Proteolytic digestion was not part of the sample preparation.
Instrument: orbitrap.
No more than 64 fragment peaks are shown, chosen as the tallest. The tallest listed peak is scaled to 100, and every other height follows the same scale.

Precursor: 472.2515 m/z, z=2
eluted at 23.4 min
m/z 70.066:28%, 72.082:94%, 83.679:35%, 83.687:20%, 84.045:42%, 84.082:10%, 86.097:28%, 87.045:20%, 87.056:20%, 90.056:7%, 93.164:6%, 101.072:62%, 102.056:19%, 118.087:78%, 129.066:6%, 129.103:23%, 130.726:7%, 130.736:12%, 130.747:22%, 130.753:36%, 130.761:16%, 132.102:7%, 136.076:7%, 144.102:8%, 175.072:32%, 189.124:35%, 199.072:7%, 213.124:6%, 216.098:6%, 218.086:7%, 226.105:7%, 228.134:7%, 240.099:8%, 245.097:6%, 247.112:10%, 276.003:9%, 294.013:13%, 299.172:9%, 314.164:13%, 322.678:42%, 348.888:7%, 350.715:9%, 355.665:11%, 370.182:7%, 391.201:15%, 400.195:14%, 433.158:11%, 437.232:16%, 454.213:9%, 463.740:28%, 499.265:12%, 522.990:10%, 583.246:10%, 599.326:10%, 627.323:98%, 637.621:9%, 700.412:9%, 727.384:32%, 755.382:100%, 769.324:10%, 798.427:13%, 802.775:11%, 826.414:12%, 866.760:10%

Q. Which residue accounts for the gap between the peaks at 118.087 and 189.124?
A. Observed difference: 71.037. Matching residue: alanine (A). Residue mass: 71.037.

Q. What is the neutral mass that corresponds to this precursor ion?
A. From (m/z − 1.00728) × 2 we get 942.488 Da.

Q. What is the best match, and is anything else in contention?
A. NERVQQAV
Chance of being right: 99%

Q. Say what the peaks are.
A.
118.087 y1
189.124 y2
700.412 y6
400.195 b3
499.265 b4
627.323 b5
314.164 b5 2+
755.382 b6
826.414 b7
299.172 y3-H2O
87.056 a1
216.098 a2
599.326 a5
727.384 a6
798.427 a7
463.740 precursor-NH3 2+
228.134 internal VQ
72.082 imm V
84.045 imm E-H2O
101.072 imm Q
102.056 imm E

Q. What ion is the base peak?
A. The peak at m/z 755.382 is assigned to b6, which represents the first 6 residues (NERVQQ), charge 1+.

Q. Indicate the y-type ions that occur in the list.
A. y1, y2 and y6.

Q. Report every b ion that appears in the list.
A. b3, b4, b5, b6 and b7.